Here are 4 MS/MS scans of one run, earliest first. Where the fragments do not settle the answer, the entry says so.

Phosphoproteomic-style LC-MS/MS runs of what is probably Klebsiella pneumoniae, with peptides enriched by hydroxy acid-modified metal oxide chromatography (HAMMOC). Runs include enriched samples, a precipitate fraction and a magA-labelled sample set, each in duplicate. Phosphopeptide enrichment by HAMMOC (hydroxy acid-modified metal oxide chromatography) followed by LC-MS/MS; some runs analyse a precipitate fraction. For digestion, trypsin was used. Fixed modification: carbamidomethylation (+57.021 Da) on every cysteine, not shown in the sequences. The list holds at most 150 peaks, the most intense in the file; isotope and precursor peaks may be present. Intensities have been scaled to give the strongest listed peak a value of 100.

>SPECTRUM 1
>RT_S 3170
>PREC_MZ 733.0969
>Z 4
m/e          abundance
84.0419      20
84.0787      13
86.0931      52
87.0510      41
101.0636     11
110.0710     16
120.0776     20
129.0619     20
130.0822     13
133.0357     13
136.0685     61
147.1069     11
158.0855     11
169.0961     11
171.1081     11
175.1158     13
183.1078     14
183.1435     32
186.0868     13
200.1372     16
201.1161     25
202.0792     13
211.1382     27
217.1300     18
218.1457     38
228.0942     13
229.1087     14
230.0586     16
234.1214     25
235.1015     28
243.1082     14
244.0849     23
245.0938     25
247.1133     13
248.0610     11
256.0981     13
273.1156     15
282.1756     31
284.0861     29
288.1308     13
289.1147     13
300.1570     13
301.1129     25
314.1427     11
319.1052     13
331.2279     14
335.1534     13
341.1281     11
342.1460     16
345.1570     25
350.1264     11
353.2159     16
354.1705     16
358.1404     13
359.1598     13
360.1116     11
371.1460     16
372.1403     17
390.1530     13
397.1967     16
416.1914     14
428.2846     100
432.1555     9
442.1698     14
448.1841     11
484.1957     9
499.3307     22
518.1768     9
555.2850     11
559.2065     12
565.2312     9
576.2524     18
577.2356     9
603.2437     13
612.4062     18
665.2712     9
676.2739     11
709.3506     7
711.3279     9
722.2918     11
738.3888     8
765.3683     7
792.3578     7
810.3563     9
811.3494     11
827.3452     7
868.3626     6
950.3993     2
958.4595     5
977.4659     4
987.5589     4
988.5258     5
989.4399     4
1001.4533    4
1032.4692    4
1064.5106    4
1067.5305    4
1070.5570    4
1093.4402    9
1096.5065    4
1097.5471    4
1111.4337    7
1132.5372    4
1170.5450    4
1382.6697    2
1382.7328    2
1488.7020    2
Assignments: imm Q-17 = 84.0419; imm K-17 = 84.0787; y2-17^2 = 101.0636; imm F = 120.0776; b2 = 129.0619; y1-17 = 130.0822; y1 = 147.1069; y2-18 = 200.1372; y2-17 = 201.1161; y2 = 218.1457; b3 = 243.1082; int SNA = 273.1156; int LAP = 282.1756; int GQD = 301.1129; int ASC = 319.1052; y3 = 331.2279; int CLA = 345.1570; int APLA = 353.2159; y4 = 428.2846; int ANFD = 448.1841; y5 = 499.3307; b6-17 = 559.2065; b6 = 576.2524; y6 = 612.4062; b7-17 = 722.2918; b8-18 = 792.3578; b8 = 810.3563; y9 = 987.5589; y10-18 = 1070.5570; b11-17 = 1093.4402
Suggested sequence: GANFDAYAGQDIVSNASCTTNCLAPLAK (0.90)
Precursor error: +6.9 ppm; Residues whose order the peaks leave open: G1-A2, F4-A6, Y7-A8, G9-T19, T20-C22

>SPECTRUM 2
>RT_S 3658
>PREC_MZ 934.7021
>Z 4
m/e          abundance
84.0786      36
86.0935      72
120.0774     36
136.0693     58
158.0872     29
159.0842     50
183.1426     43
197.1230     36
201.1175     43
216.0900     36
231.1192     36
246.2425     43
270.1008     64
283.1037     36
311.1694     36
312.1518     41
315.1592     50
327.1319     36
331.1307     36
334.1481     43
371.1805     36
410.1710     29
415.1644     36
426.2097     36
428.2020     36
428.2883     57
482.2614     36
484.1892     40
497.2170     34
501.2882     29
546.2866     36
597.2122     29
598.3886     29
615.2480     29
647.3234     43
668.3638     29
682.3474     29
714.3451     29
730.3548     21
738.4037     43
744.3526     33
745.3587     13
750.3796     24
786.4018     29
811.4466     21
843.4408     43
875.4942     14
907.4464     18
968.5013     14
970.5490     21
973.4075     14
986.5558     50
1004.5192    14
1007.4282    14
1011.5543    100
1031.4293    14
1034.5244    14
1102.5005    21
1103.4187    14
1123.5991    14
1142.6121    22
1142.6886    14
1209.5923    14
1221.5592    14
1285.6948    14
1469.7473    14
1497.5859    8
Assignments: imm L/I = 86.0935; y1-17 = 158.0872; y5-18^2 = 315.1592; y4 = 546.2866; y5 = 647.3234; y7 = 843.4408; y16^2 = 907.4464; y9 = 1011.5543; y13 = 1469.7473
Suggested sequence: ADPLEQGAGDQGLMFGYATNETDVLMPAPVTYAHR (0.60); or none of these (0.40)

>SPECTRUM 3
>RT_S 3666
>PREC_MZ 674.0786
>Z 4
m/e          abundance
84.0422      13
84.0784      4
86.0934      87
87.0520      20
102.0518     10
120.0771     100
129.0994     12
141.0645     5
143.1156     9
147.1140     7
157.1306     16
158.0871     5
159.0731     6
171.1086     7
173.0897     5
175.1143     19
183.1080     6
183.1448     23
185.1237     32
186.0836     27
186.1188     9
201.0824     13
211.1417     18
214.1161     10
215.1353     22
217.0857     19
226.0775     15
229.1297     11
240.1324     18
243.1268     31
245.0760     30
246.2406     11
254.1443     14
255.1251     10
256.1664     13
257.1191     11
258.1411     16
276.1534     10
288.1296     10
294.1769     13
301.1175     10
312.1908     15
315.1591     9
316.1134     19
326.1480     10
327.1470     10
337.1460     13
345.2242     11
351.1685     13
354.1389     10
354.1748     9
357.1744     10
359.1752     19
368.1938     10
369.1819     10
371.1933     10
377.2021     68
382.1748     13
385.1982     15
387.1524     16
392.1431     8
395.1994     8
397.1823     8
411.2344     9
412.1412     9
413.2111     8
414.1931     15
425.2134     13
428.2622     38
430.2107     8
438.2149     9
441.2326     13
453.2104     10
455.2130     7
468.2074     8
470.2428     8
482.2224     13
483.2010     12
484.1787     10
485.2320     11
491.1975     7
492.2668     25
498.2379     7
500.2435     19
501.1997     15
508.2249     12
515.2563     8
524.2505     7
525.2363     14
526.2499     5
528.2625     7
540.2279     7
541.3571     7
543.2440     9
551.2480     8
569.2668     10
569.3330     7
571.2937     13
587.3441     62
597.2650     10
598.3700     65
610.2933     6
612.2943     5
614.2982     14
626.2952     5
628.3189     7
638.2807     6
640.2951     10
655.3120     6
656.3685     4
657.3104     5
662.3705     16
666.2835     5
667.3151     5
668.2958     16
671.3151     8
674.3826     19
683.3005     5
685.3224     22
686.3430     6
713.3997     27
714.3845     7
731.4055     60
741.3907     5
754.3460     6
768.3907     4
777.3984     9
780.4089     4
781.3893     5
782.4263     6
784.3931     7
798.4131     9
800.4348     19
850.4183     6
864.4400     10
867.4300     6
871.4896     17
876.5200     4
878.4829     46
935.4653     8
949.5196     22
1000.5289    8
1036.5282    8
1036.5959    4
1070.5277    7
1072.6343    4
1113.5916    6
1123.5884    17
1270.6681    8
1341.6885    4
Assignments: imm E-18 = 84.0422; a1 = 86.0934; y1 = 175.1143; a2 = 215.1353; y2-17 = 229.1297; b2 = 243.1268; y3 = 345.2242; b3 = 357.1744; y4-64 = 428.2622; b4-17 = 468.2074; b4 = 485.2320; y4 = 492.2668; y10-17^2 = 524.2505; y5-64 = 541.3571; b5-17 = 597.2650; y6-64 = 598.3700; b5 = 614.2982; y6 = 662.3705; b6 = 671.3151; y7-64 = 713.3997; y7 = 777.3984; b7 = 784.3931; y8-64 = 800.4348; y8 = 864.4400; y9 = 935.4653; y11-64 = 1113.5916
Suggested sequence: IENQEGLNNFDEILEASDGIM(ox)VAR (0.90)
Precursor error: +7.5 ppm; Residues whose order the peaks leave open: I1-E2, N8-E15, G19-I20, V22-A23

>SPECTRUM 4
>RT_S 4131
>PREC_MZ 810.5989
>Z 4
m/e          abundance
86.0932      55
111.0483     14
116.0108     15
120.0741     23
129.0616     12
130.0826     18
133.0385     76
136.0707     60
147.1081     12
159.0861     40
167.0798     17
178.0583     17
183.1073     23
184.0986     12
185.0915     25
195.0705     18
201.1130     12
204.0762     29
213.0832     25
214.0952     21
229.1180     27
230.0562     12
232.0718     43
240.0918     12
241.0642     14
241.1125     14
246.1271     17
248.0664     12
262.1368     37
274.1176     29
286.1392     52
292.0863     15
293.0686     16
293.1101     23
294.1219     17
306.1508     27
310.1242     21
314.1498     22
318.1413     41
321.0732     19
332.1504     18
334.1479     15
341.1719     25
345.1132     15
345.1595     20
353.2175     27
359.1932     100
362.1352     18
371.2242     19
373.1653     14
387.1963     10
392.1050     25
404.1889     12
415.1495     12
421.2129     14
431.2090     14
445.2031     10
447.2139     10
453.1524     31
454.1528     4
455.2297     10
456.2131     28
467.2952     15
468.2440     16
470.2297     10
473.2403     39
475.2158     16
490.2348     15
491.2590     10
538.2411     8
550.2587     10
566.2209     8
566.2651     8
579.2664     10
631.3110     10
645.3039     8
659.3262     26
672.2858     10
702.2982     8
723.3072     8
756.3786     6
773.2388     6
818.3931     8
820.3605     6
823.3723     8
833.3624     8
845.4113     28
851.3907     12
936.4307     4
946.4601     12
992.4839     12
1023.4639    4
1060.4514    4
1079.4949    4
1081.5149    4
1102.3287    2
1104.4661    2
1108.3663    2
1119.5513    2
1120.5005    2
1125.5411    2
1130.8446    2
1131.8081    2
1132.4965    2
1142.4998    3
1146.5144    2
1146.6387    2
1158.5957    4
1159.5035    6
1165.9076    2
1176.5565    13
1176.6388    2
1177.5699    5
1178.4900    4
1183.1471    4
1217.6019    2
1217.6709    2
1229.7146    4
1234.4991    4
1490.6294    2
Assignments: a1 = 86.0932; y1-17 = 130.0826; y1 = 147.1081; b2 = 229.1180; y2 = 262.1368; b3 = 286.1392; y3-18 = 341.1719; int LCA = 345.1595; y3 = 359.1932; int CAC = 392.1050; int YEC = 453.1524; int YEC iso1 = 454.1528; y4-18 = 455.2297; y4-17 = 456.2131; y4 = 473.2403; y5 = 659.3262; a7 = 823.3723; b7-18 = 833.3624; y6 = 845.4113; b7 = 851.3907; b8-18 = 946.4601; y7 = 992.4839; y8 = 1079.4949; y9-17 = 1159.5035; y9 = 1176.5565; y9 iso1 = 1177.5699
Suggested sequence: LDGLYECILCACCSTSCPSFWWNPDK (0.90)
Precursor error: +10.4 ppm; Residues whose order the peaks leave open: L1-D2, L4-C7, I8-C17